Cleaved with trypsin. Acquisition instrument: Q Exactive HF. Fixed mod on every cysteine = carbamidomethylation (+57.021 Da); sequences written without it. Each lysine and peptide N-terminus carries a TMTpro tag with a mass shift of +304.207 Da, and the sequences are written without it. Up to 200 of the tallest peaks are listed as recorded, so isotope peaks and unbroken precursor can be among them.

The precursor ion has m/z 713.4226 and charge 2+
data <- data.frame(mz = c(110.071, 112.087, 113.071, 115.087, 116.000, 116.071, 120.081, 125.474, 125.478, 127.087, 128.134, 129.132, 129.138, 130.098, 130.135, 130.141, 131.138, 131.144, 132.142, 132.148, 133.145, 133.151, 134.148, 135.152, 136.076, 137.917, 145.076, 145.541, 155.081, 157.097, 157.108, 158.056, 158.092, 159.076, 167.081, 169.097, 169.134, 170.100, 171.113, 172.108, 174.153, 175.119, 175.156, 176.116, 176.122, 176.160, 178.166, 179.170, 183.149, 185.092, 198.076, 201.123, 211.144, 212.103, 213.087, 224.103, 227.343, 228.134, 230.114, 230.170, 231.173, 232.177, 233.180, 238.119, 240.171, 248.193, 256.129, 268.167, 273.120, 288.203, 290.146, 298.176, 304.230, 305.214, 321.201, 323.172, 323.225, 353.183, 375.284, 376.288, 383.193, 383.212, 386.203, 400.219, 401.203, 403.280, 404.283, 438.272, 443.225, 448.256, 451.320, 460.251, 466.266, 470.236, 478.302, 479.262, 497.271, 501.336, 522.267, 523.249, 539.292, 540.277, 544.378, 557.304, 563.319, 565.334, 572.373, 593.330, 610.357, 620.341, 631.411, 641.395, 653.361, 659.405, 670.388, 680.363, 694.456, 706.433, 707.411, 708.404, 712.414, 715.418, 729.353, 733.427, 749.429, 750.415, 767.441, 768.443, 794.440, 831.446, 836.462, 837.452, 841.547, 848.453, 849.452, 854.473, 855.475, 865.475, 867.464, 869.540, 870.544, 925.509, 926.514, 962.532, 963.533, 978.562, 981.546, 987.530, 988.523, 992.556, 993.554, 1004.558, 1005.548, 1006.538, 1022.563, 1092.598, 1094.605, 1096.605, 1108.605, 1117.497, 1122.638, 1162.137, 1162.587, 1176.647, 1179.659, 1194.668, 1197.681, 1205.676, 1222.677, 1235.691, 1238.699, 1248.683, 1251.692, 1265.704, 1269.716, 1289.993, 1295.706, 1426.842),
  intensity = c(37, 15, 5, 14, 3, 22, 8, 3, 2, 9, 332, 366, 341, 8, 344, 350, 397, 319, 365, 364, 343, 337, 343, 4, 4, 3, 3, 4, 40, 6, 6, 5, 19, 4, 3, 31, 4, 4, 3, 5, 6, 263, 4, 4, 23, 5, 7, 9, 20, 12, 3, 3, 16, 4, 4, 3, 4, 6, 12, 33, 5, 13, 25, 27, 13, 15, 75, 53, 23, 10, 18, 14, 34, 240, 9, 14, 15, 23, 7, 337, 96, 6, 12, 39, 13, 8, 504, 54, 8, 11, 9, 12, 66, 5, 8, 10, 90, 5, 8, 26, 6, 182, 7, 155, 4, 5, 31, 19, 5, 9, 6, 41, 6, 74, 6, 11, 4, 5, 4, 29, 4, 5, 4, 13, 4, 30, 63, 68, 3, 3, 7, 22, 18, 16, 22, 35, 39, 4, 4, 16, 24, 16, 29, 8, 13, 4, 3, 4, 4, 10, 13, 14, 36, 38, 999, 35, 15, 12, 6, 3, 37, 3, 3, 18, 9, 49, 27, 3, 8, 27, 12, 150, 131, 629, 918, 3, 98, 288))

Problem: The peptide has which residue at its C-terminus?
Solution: Arginine, R.

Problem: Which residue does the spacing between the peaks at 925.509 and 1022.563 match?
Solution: The residue mass of proline (P) is 97.053, which matches the gap of 97.054.

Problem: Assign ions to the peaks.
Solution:
  175.119 y1 +R
  290.146 y2 +D
  460.251 y4 +GL
  557.304 y5 +P
  670.388 y6 +L
  767.441 y7 +P
  854.473 y8 +S
  925.509 y9 +A
  1022.563 y10 +P
  404.283 b1 +V
  501.336 b2 +P
  572.373 b3 +A
  659.405 b4 +S
  869.540 b6 +PL
  157.108 y1-H2O
  158.092 y1-NH3
  273.120 y2-NH3
  386.203 y3-NH3
  443.225 y4-NH3
  539.292 y5-H2O
  540.277 y5-NH3
  653.361 y6-NH3
  749.429 y7-H2O
  750.415 y7-NH3
  836.462 y8-H2O
  837.452 y8-NH3
  1004.558 y10-H2O
  641.395 b4-H2O
  376.288 a1
  544.378 a3
  631.411 a4
  841.547 a6
  127.087 internal PG-CO
  155.081 internal PG
  157.097 internal SP-CO
  159.076 internal AS
  167.081 internal SP-H2O
  169.097 internal PA
  171.113 internal GL
  183.149 internal PL-CO
  185.092 internal SP
  211.144 internal PL
  238.119 internal PAS-H2O
  256.129 internal PAS
  268.167 internal LPG
  298.176 internal SPL
  353.183 internal PASP
  383.193 internal PGLD
  466.266 internal PASPL
  478.302 internal PLPGL
  563.319 internal PASPLP
  593.330 internal PLPGLD
  112.087 Imm-R-NH3
  305.214 whole tag
  128.134 reporter
  129.132 reporter
  129.138 reporter
  130.135 reporter
  130.141 reporter
  131.138 reporter
  131.144 reporter
  132.142 reporter
  132.148 reporter
  133.145 reporter
  133.151 reporter
  134.148 reporter
  135.152 reporter
  170.100 internal PA M+1
  176.122 y1 M+1

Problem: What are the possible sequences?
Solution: VPASPLPGLDR (very high)

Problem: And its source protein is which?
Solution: Serine/threonine-protein kinase MARK2 (Mark2, O08679), residues 450 to 460.